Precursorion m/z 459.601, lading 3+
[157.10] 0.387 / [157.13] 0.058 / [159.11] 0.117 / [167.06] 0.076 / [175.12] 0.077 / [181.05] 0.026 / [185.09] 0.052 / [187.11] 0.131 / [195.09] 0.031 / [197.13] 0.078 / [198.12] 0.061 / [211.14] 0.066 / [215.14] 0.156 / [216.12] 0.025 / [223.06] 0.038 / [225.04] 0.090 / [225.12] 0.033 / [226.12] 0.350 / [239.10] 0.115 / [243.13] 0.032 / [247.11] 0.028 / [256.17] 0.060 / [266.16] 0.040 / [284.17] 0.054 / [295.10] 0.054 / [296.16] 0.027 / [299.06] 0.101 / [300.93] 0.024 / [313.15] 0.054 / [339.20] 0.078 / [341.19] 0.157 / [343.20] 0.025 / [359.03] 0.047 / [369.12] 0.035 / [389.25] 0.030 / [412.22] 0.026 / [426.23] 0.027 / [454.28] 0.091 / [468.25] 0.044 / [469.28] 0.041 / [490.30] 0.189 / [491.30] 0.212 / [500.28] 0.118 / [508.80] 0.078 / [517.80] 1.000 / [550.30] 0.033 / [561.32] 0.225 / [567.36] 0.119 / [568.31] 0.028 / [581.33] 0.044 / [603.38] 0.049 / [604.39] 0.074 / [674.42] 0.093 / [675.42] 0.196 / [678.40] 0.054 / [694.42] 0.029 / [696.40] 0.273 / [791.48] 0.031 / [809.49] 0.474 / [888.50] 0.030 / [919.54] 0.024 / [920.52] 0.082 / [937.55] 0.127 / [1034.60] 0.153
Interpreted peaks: b2 = 157.10, int. VS-CO = 159.11, int. SP = 185.09, int. VS = 187.11, int. GH = 195.09, int. PQ-CO = 198.12, int. PQ = 226.12, b3 = 256.17, y2-H2O = 266.16, y2 = 284.17, int. SPQ = 313.15, int. PQI = 339.20, y3 = 341.19, b4 = 343.20, int. VSPQ = 412.22, int. SPQI = 426.23, y4 = 454.28, int. PQIE = 468.25, y8++ = 469.28, y9-H2O++ = 508.80, y9++ = 517.80, b6-H2O = 550.30, y10++ = 561.32, y5 = 567.36, b6 = 568.31, int. PQIEL = 581.33, y6-H2O = 678.40, int. PQIELI = 694.42, y6 = 696.40, y7-H2O = 791.48, y7 = 809.49, y8-H2O = 919.54, y8-NH3 = 920.52, y8 = 937.55, y9 = 1034.60
Rank 1: GVVSPQIELIGHK
Certainty: very strong, 99%
Theoretical neutral mass: 1375.7823 Da; Intensity explained: 68%; Order not fixed by the main ion series: G1-V2, H12-K13
Probably mixed in: EIAITTLR, charge 2, m/z 458.78; its peaks: y1 = 175.12, b2 = 243.13, y3 = 389.25, y4 = 490.30, y5 = 603.38, y6 = 674.42

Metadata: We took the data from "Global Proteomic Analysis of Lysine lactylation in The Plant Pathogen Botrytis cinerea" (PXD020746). Experimental condition: organism: Botrytis cinerea; strain: B05.10; material: mycelium; genotype: wild type; medium: YEPD; extract: anti-lactyllysine enriched tryptic peptides. Protein digestion was performed with trypsin. MS2 spectra: HCD, acquired on Q Exactive HF.